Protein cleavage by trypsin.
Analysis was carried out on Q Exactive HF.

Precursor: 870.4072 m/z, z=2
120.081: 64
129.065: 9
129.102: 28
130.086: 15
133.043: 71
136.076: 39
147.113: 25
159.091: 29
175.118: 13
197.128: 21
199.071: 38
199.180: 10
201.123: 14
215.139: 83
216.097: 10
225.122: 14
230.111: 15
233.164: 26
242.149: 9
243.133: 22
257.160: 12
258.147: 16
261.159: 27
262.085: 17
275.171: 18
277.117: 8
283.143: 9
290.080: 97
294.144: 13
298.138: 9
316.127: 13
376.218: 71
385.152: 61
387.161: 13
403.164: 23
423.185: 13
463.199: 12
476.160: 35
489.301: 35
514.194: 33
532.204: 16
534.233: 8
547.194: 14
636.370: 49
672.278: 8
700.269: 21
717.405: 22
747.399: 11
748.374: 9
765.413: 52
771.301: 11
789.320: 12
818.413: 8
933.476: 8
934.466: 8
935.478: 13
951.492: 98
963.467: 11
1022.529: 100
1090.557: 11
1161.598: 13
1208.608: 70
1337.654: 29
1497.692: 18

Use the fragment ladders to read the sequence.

The precursor appears at m/z 870.4072 with charge 2+; its neutral mass is 1738.800 Da.

From the C-terminus, the y series, with water plus one proton (19.018) as its origin:
y1 147.113: +128.095 = K
y2 275.171: +128.058 = Q
y3 376.218: +101.047 = T
y4 489.301: +113.083 = L/I
y5 636.370: +147.069 = F
y6 765.413: +129.043 = E
y7 951.492: +186.079 = W
y8 1022.529: +71.037 = A
y9 1208.608: +186.079 = W
y10 1337.654: +129.046 = E
y11 1497.692: +160.038 = C(+57.02)
Gap between the last y ion and the whole peptide (MH+): 242.12 = a mass that would fit E + L/I, or N + Q

b series read N-terminus first; origin at a proton (1.007):
b2 243.133: +242.126 = a mass that would fit E + L/I, or K + N
b3 403.164: +160.031 = C(+57.02)
b4 532.204: +129.040 = E
b6 789.320: +257.116 = a mass that would fit A + W, or E + Q

Putting the steps together: {242.126}C[+57.0215]EWAWEFLTQK. This is not a full sequence. L is written for L/I.

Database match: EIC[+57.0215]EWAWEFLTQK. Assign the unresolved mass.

Gap 242.126 -> EI (242.127)
The peptide's calculated mass is 1738.802 Da.

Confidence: confident, 99%
Peak annotations: imm F (120.081), y1-H2O (129.102), y1-NH3 (130.086), imm C(cam) (133.043), y1 (147.113), imm W (159.091), a2 (215.139), b2-H2O (225.122), internal TQ (230.111), internal FL-CO (233.164), b2 (243.133), y2-H2O (257.160), y2-NH3 (258.147), internal FL (261.159), internal C[+57.0215]E-CO (262.085), y2 (275.171), internal EF (277.117), internal C[+57.0215]E (290.080), internal EW (316.127), y3 (376.218), b3-H2O (385.152), b3 (403.164), internal WEF (463.199), internal C[+57.0215]EW (476.160), y4 (489.301), b4-H2O (514.194), b4 (532.204), internal AWEF (534.233), internal C[+57.0215]EWA (547.194), y5 (636.370), b5-H2O (700.269), y6-H2O (747.399), y6 (765.413), b6 (789.320), y7-H2O (933.476), y7-NH3 (934.466), y7 (951.492), y8 (1022.529), y9 (1208.608), y10 (1337.654), y11 (1497.692)